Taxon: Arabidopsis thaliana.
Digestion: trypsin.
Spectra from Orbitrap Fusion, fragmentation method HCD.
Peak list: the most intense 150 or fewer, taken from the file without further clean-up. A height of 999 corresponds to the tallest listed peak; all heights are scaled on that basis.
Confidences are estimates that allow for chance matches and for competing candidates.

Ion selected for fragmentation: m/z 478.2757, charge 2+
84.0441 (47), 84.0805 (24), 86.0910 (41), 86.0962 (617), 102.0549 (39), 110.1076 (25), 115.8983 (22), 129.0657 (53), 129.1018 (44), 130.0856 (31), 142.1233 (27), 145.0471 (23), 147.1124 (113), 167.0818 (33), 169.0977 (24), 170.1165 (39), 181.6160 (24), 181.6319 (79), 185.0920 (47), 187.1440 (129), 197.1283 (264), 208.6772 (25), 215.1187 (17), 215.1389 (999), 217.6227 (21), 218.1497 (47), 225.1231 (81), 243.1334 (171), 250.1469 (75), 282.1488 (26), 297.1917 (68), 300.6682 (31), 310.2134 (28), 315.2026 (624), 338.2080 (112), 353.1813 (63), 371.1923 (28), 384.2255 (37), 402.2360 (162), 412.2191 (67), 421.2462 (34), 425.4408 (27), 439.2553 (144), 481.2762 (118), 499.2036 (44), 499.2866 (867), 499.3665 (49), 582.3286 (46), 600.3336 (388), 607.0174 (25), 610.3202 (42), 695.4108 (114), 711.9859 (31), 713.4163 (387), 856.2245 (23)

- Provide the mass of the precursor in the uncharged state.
  954.537 Da [(m/z − 1.00728) × 2].

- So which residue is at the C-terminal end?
  Lysine (K).

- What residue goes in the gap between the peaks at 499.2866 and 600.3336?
  Delta = 101.0470; match: threonine (T) (residue mass 101.0477).

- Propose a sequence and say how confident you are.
  EILTPSPAK
Reliability: firm
Close rivals: n/a

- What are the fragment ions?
  84.0441 -> imm E-H2O, 84.0805 -> imm K-NH3, 86.0962 -> imm L/I, 102.0549 -> a1, 129.1018 -> y1-H2O, 130.0856 -> y1-NH3, 147.1124 -> y1, 167.0818 -> internal-PS-H2O, 169.0977 -> internal-PA, 185.0920 -> internal-PS, 215.1389 -> a2, 218.1497 -> y2, 225.1231 -> b2-H2O, 243.1334 -> b2, 250.1469 -> y5²⁺, 297.1917 -> y3-H2O, 300.6682 -> y6²⁺, 315.2026 -> y3, 338.2080 -> b3-H2O, 353.1813 -> internal-PSPA, 384.2255 -> y4-H2O, 402.2360 -> y4, 439.2553 -> b4-H2O, 481.2762 -> y5-H2O, 499.2866 -> y5, 582.3286 -> y6-H2O, 600.3336 -> y6, 695.4108 -> y7-H2O, 713.4163 -> y7

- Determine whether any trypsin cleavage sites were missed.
  No, none.

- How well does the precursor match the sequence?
  Error in ppm: -1.8 (calculated m/z 478.2766).